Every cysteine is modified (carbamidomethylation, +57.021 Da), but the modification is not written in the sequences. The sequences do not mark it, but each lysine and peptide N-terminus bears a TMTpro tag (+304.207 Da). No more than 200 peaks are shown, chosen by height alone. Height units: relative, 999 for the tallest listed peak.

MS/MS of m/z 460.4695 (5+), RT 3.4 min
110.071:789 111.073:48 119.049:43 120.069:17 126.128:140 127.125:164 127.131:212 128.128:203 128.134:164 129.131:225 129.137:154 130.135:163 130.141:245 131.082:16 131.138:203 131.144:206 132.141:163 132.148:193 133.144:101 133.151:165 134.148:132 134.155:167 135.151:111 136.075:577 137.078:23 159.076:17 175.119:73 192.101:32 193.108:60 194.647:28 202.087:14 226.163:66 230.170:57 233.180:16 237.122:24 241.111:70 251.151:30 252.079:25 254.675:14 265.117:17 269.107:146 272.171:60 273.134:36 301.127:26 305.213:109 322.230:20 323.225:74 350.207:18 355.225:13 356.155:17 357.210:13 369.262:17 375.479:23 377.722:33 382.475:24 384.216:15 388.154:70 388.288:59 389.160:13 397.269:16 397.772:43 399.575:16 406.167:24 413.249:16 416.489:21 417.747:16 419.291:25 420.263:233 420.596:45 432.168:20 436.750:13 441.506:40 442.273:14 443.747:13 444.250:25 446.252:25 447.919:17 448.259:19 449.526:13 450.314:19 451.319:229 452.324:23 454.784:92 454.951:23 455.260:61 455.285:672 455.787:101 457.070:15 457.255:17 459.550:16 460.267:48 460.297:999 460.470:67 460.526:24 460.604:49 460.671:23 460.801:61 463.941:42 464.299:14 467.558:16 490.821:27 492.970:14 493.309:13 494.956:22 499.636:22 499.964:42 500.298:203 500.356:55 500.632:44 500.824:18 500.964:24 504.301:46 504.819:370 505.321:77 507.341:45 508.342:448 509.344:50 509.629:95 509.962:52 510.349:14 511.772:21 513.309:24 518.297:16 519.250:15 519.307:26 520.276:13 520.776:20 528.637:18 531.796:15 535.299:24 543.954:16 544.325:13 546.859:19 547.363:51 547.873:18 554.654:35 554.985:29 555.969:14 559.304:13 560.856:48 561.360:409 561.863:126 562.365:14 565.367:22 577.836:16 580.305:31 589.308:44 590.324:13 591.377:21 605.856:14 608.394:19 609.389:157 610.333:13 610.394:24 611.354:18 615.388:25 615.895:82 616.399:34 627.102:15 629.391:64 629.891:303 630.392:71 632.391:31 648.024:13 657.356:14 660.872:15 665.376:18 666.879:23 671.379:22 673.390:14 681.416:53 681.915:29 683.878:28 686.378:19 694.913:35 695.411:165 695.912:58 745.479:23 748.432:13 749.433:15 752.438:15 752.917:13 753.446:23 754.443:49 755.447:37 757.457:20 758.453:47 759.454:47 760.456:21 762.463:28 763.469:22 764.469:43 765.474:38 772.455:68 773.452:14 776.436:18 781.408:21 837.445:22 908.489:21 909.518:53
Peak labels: 451.319 [y1], 226.163 [y1 2+], 508.342 [y2], 254.675 [y2 2+], 609.389 [y3], 772.455 [y4], 909.518 [y5], 455.260 [y5 2+], 520.776 [y6 2+], 589.308 [y7 2+], 781.408 [y11 2+], 369.262 [b1 2+], 397.772 [b2 2+], 455.285 [b3 2+], 504.819 [b4 2+], 561.360 [b5 2+], 629.891 [b6 2+], 420.263 [b6 3+], 695.411 [b7 2+], 463.941 [b7 3+], 509.629 [b8 3+], 591.377 [y3-H2O], 754.443 [y4-H2O], 377.722 [y4-H2O 2+], 446.252 [y5-H2O 2+], 511.772 [y6-H2O 2+], 580.305 [y7-H2O 2+], 686.378 [y9-H2O 2+], 460.470 [precursor 5+], 131.082 [TG-CO internal], 159.076 [TG internal], 237.122 [YT-CO internal], 241.111 [HM-CO internal], 251.151 [LH internal], 265.117 [YT internal], 269.107 [HM internal], 273.134 [HY-CO internal], 301.127 [HY internal], 406.167 [HMH internal], 432.168 [MHY internal], 519.250 [LHMH internal], 110.071 [Imm-H], 136.075 [Imm-Y], 305.213 [tag ion], 126.128 [reporter], 127.125 [reporter], 127.131 [reporter], 128.128 [reporter], 128.134 [reporter], 129.131 [reporter], 129.137 [reporter], 130.135 [reporter], 130.141 [reporter], 131.138 [reporter], 131.144 [reporter], 132.141 [reporter], 132.148 [reporter], 133.144 [reporter], 133.151 [reporter], 134.148 [reporter], 134.155 [reporter], 135.151 [reporter], 111.073 [Imm-H M+1], 137.078 [Imm-Y M+1], 420.596 [b6 3+ M+1], 452.324 [y1 M+1], 455.787 [b3 2+ M+1], 460.671 [precursor 5+ M+1], 505.321 [b4 2+ M+1], 509.344 [y2 M+1], 509.962 [b8 3+ M+1], 510.349 [y2 M+2], 561.863 [b5 2+ M+1], 562.365 [b5 2+ M+2], 610.394 [y3 M+1], 630.392 [b6 2+ M+1], 695.912 [b7 2+ M+1], 755.447 [y4-H2O M+1], 773.452 [y4 M+1]
Best candidate: KGDVLHMHYTGK
Estimated confidence: almost certain
PTMs: only the fixed ones
Intensity explained: 68%
Bond coverage: 11 of 11
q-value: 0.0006
Protein match: Peptidyl-prolyl cis-trans isomerase FKBP2 (FKBP2, P26885)
Residues: 48-59
Taxon: Homo sapiens
Residues the ladder does not order: none

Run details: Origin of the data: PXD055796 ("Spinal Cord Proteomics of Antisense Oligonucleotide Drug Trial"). Sampled organism(s): Homo sapiens. Experimental condition: run type: fraction series; material: spinal cord tissue; extract: high-pH reversed-phase peptide fraction; fraction: 24. Digestion was done with trypsin. The spectra come from Orbitrap Astral, and fragmentation was by HCD.